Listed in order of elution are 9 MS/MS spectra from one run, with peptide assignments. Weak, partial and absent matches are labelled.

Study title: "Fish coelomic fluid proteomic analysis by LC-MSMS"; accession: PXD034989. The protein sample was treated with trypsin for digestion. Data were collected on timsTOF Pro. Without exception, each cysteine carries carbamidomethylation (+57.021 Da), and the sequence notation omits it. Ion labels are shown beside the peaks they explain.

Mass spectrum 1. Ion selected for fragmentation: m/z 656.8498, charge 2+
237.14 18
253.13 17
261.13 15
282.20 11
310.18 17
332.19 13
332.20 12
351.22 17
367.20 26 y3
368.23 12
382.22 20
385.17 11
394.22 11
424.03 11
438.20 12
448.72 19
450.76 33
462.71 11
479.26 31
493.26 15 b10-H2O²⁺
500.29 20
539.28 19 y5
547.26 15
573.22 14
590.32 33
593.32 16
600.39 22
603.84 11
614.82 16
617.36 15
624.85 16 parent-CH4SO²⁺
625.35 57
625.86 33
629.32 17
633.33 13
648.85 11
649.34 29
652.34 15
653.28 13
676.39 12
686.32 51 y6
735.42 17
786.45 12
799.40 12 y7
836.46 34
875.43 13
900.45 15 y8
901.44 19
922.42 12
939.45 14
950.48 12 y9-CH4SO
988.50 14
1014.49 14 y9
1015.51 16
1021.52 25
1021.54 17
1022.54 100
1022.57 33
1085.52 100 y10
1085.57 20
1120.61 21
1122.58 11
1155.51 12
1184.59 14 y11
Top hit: KVANTLM[+15.9949]TAGYK - 99%
Chemical formula: C57H97N15O18S; Mass error: -0.5 ppm; Bond coverage: 8 of 11; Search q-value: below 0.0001; Order not fixed by the main ion series: T8-A9, G10-K12

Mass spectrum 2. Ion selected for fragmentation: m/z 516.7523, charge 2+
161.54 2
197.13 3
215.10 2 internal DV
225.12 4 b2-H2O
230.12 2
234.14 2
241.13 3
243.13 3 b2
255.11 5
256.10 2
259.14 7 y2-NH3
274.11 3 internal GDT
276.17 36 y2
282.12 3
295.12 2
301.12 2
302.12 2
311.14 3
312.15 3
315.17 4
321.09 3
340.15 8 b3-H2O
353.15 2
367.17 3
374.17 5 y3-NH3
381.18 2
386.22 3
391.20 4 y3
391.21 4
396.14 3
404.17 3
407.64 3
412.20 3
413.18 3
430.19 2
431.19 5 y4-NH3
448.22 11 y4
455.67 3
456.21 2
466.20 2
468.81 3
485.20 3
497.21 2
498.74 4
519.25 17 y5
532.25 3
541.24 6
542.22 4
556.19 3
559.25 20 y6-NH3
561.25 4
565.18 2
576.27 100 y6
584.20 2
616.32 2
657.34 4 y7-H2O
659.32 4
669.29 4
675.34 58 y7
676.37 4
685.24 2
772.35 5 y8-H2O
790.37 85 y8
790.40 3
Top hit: EIDVGAGDTR - 99%
Chemical formula: C41H69N13O18; Mass error: +1.6 ppm; Bond coverage: 7 of 9; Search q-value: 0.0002; Order not fixed by the main ion series: E1-I2, T9-R10

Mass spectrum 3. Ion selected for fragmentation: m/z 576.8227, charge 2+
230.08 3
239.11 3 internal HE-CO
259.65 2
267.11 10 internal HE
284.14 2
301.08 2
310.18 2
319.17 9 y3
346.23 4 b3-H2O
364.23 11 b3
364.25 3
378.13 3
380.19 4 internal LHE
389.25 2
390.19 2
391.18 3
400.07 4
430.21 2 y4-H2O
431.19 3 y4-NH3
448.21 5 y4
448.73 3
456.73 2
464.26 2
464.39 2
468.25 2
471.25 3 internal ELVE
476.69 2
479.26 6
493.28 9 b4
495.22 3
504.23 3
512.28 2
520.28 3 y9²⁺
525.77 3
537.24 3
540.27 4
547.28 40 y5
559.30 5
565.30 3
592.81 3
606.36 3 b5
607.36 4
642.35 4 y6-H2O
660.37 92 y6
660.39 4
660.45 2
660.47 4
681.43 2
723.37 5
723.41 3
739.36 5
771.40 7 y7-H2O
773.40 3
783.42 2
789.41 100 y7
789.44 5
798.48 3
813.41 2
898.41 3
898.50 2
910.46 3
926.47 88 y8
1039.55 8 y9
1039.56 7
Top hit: LLHELVESGR - 99%
Chemical formula: C50H85N15O16; Mass error: +0.8 ppm; Bond coverage: 7 of 9; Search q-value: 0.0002; Order not fixed by the main ion series: S8-R10

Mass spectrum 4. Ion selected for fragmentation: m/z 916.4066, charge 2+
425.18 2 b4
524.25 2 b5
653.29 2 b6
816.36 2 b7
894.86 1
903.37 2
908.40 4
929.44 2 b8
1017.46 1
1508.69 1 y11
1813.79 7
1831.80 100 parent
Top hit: HGETVEYICQNYYR - 90%
Chemical formula: C80H114N22O26S; Mass error: -0.5 ppm; Bond coverage: 6 of 13; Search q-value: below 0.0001; Order not fixed by the main ion series: H1-E3, C9-R14

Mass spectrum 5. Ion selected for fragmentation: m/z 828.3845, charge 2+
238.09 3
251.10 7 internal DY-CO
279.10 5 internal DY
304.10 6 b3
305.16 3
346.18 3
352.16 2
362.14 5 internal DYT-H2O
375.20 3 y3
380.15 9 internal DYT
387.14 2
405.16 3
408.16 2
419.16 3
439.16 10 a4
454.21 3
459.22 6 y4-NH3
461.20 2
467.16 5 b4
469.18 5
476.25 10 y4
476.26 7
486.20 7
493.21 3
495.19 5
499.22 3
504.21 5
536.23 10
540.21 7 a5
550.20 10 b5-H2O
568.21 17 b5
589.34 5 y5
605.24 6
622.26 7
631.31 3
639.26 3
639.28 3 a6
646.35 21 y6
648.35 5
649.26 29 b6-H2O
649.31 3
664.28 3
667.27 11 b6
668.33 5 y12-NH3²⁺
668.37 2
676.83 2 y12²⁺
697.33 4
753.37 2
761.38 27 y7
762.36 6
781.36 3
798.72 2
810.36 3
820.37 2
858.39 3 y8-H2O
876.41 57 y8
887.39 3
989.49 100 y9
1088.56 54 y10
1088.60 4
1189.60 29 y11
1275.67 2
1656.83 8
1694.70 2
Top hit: GMDYTVIDDGITAER - 99%
Chemical formula: C69H110N18O27S; Mass error: +2.2 ppm; Bond coverage: 10 of 14; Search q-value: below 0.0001; Order not fixed by the main ion series: G1-D3, A13-R15

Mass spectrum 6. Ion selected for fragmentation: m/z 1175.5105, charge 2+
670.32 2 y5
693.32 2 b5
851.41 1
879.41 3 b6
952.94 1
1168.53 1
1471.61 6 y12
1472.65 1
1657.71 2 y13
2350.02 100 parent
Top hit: TWIEYWPTDAECQTQEHR - 60%

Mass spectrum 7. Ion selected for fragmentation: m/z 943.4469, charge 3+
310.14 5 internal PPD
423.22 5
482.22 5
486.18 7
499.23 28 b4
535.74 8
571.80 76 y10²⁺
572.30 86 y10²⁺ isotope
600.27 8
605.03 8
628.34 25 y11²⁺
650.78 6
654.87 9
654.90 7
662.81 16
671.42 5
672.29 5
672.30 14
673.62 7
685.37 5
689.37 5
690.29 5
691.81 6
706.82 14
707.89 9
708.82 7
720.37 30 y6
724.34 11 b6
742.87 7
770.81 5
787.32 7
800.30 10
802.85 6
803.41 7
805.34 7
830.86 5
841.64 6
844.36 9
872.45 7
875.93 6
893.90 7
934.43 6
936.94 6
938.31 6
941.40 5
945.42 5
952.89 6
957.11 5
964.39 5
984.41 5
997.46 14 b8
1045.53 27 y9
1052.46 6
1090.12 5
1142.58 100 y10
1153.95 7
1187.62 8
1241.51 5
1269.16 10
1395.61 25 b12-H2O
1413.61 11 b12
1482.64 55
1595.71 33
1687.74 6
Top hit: WSPQPQCIDETACIPPDIPNAQYK - 90%
Chemical formula: C124H186N32O40S2; Mass error: +8.6 ppm; Bond coverage: 8 of 23; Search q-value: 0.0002; Order not fixed by the main ion series: W1-Q4, P5-Q6, C7-I8, D9-A12, P16-I18, P19-K24

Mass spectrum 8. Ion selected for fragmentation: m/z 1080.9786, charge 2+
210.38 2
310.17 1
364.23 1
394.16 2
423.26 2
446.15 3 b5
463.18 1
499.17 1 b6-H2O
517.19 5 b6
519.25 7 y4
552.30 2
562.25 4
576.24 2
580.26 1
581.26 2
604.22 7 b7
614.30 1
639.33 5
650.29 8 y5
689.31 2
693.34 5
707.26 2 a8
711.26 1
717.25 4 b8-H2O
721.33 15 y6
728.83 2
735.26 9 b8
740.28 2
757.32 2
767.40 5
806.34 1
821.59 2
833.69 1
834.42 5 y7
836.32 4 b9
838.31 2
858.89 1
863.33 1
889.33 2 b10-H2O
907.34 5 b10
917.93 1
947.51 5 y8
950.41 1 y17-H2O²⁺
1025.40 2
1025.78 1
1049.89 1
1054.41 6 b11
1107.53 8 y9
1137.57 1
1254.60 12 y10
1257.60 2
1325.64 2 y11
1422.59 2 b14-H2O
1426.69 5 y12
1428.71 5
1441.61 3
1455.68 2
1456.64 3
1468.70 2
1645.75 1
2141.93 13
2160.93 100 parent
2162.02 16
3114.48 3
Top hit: GADSDASMTAFCLIAMQESR - 99%
Chemical formula: C87H141N25O33S3; Mass error: +6.5 ppm; Bond coverage: 12 of 19; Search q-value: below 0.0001; Order not fixed by the main ion series: G1-D5, Q17-R20

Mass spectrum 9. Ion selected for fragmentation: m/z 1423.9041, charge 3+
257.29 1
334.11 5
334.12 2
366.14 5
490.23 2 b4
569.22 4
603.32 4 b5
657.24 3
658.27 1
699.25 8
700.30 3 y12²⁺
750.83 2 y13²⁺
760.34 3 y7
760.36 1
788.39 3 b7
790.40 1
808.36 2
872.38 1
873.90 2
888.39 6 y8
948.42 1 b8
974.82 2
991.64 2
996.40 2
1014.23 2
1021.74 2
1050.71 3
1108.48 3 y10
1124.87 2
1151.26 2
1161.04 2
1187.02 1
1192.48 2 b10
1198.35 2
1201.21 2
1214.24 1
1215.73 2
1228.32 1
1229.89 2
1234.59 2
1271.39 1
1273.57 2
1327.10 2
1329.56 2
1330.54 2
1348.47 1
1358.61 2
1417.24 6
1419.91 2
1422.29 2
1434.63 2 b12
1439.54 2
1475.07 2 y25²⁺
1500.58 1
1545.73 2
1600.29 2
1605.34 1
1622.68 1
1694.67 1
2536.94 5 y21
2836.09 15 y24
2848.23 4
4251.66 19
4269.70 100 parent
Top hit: FDLNLGQCDEELGELDEDDCCQNTQYGYQGPDGVCR - 90%
Chemical formula: C173H257N49O70S4; Mass error: -0.8 ppm; Bond coverage: 13 of 35; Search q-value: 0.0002; Order not fixed by the main ion series: F1-N4, G6-Q7, D9-E10, G13-L15, D16-N23, Q25-Y26, G27-Y28, G30-R36